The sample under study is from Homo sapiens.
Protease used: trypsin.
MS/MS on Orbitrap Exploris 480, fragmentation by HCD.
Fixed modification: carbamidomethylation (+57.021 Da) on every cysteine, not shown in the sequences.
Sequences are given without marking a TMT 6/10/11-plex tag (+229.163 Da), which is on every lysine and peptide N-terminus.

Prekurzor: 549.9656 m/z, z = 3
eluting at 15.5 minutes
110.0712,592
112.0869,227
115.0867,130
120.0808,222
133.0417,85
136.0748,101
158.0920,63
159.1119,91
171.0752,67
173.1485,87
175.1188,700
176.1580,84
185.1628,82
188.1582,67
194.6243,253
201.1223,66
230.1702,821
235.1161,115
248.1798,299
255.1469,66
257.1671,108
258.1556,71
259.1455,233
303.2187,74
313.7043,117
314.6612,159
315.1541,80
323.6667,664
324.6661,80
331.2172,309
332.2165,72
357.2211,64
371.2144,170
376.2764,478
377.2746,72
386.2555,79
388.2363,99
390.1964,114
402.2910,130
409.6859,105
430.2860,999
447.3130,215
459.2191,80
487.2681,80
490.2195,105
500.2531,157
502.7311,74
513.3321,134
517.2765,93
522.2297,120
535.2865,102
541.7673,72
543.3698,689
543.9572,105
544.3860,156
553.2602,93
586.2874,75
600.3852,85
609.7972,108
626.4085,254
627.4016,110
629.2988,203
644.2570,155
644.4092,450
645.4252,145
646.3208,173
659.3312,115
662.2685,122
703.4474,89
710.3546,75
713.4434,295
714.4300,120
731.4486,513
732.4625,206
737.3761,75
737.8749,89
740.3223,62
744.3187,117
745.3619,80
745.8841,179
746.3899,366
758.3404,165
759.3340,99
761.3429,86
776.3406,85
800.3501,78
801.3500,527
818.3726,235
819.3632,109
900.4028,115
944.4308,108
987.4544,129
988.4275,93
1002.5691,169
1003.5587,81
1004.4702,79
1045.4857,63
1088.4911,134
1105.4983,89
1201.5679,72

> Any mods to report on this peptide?
No modification to report.

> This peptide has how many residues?
Residues: 13.

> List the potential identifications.
* TVITSVGDEEGRR (confidence 0.99)

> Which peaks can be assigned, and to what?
[(112.0869, "imm. R-NH3"), (158.0920, "y1-NH3"), (175.1188, "y1"), (194.6243, "y3++"), (230.1702, "tag ion"), (259.1455, "y4++"), (303.2187, "a1"), (314.6612, "y5-H2O++"), (315.1541, "y5-NH3++"), (323.6667, "y5++"), (331.2172, "b1"), (371.2144, "y3-NH3"), (388.2363, "y3"), (402.2910, "a2"), (409.6859, "y7++"), (430.2860, "b2"), (459.2191, "y8++"), (500.2531, "y4-NH3"), (502.7311, "y9++"), (517.2765, "y4"), (543.3698, "b3"), (543.9572, "precursor-H2O+++"), (553.2602, "y10++"), (609.7972, "y11++"), (626.4085, "b4-H2O"), (629.2988, "y5-NH3"), (644.4092, "b4"), (646.3208, "y5"), (659.3312, "y12++"), (703.4474, "a5"), (713.4434, "b5-H2O"), (731.4486, "b5"), (737.3761, "b12++"), (737.8749, "b12++ isotope"), (744.3187, "y6-NH3"), (761.3429, "y6"), (800.3501, "y7-H2O"), (801.3500, "y7-NH3"), (818.3726, "y7"), (900.4028, "y8-NH3"), (987.4544, "y9-NH3"), (1002.5691, "b8"), (1004.4702, "y9"), (1088.4911, "y10-NH3"), (1105.4983, "y10"), (1201.5679, "y11-NH3")]

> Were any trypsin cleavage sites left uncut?
Total missed: 1 (after R12).

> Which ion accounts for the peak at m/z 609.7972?
What appears at m/z 609.7972 is y11++, namely the last 11 residues (ITSVGDEEGRR), charge 2+.